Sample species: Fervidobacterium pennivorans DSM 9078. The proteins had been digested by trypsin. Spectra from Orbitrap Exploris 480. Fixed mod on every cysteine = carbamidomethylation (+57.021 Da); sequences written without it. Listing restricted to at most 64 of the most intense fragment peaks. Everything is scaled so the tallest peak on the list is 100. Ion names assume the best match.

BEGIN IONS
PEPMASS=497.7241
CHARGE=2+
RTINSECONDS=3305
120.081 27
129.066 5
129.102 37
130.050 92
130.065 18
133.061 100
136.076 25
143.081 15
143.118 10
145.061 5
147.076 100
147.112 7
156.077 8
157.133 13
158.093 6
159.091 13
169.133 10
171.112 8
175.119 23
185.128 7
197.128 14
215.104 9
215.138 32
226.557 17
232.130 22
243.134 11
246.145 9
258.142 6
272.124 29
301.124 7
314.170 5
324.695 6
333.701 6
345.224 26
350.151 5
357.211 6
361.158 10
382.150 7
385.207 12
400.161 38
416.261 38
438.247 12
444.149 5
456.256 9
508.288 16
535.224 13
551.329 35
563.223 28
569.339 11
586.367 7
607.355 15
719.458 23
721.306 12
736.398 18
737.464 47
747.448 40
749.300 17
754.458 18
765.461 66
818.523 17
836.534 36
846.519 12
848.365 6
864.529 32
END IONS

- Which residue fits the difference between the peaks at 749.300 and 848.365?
  Gap: 99.065 | Match: valine (V) | Residue mass: 99.068

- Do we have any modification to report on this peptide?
  No modification to report.

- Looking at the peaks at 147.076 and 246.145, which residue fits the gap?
  Between the peaks lies a gap of 99.069, matching valine (V), for which the residue mass is 99.068.

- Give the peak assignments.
  y1 +Q 147.076 | y2 +V 246.145 | b3 +FDH 400.161 | b4 +Y 563.223 | b5 +W 749.300 | b6 +V 848.365 | y1-H2O 129.066 | y1-NH3 130.050 | b3-H2O 382.150 | a5 721.306 | imm. F 120.081 | imm. Y 136.076 | imm. W 159.091

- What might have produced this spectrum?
  #1 FDHYWVQ - high

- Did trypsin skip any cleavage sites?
  The peptide contains none.

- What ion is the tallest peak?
  Assignment for m/z 147.076: y1, i.e. the last residue (Q), charge 1+.

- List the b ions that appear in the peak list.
  b3, b4, b5 and b6.